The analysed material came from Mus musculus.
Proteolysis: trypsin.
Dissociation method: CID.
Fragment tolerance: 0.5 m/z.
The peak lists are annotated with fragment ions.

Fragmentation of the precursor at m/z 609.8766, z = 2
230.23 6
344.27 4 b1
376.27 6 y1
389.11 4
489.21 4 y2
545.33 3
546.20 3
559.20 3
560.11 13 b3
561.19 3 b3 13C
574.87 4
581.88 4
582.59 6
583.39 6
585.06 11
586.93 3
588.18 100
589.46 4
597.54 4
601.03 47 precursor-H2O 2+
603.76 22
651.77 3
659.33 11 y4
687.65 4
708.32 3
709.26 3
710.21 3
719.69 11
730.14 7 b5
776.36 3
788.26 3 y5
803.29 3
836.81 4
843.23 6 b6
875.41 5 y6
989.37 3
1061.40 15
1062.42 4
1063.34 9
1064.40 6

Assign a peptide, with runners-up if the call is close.
[TMT6plex]-NSEGLLK[TMT6plex]
Reliability: 95%

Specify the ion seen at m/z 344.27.
Assignment for m/z 344.27: b1, i.e. the first residue (N), charge 1+.

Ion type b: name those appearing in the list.
b1, b3, b5 and b6.